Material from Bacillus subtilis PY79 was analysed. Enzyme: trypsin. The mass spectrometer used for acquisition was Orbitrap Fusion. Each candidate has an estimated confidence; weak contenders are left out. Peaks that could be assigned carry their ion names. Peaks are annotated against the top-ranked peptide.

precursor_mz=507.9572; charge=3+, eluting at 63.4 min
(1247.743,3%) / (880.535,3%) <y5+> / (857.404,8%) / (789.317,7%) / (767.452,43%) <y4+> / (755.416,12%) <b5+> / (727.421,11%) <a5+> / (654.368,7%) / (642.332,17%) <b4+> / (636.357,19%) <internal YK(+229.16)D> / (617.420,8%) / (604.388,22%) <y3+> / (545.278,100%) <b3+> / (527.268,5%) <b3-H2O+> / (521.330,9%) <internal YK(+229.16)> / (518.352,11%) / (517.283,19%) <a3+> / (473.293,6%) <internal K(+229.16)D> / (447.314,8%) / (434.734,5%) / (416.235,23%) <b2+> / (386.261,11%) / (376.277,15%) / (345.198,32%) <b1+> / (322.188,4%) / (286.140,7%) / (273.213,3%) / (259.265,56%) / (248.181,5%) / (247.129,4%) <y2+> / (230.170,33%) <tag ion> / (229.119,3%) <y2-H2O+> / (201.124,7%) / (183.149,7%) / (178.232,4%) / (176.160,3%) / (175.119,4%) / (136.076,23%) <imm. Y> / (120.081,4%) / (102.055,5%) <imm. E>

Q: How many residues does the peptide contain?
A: 9 residues in total.

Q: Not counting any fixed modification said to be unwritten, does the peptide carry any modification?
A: Yes, it is modified: a TMT 6/10/11-plex tag on the N-terminus, deamidation on N1 and a TMT 6/10/11-plex tag on K7.

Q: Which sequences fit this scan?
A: (+229.16)-N(+0.98)AEPIYK(+229.16)DL, high, 99%

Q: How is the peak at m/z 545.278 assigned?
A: At m/z 545.278 the ion is b3+, which denotes the first 3 residues (NAE), charge 1+.

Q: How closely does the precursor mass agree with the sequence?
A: Calculated m/z 507.9570 implies an error of +0.4 ppm.

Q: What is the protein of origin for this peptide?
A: Sporulation protein YpeB (ypeB, P38490), residues 442 to 450.

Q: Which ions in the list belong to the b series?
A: b1, b2, b3, b4 and b5.